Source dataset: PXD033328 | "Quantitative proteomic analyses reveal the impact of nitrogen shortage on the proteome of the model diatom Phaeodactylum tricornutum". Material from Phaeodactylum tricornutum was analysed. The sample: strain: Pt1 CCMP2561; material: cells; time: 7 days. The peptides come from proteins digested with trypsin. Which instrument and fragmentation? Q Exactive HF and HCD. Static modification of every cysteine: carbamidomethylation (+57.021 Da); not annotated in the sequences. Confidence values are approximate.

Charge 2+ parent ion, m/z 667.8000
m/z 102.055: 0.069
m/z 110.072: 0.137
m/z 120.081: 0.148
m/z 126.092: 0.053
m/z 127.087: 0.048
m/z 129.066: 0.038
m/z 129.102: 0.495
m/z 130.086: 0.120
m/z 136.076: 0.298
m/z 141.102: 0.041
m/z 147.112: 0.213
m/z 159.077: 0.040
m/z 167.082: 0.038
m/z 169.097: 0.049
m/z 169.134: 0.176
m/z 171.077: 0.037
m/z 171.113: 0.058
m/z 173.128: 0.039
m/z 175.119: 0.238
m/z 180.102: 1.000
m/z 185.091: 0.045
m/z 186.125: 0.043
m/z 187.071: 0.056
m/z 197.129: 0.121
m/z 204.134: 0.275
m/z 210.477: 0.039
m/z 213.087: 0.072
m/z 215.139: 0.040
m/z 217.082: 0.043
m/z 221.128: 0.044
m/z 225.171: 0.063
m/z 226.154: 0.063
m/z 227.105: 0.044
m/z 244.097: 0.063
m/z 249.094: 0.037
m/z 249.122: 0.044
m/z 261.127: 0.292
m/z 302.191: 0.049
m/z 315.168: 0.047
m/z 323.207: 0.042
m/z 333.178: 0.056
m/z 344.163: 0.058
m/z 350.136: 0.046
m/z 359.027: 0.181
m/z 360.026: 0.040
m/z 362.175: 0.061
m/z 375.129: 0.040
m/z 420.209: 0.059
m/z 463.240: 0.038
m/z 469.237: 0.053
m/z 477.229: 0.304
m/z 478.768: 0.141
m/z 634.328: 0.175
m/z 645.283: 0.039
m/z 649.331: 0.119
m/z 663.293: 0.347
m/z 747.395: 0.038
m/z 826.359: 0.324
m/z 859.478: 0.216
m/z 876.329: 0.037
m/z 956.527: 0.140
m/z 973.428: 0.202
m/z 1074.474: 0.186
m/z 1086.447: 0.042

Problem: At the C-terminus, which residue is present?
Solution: Lysine, K.

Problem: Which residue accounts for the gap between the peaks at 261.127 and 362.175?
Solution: The residue mass of threonine (T) is 101.048, which matches the gap of 101.048.

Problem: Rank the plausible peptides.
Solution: {"LM[+15.9949]TFYGEGSEGK": 0.99}

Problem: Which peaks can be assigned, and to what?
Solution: 129.102 (y1-H2O), 663.293 (y7), 826.359 (y8), 477.229 (y5), 136.076 (immonium Y), 261.127 (b2), 204.134 (y2), 147.112 (y1), 973.428 (y9), 1074.474 (y10), 120.081 (immonium F), 197.129 (b2-CH4SO), 130.086 (y1-NH3), 102.055 (immonium E), 362.175 (b3), 420.209 (y4), 344.163 (b3-H2O), 333.178 (y3), 315.168 (y3-H2O), 350.136 (internal YGE), 186.125 (y2-H2O), 645.283 (y7-H2O)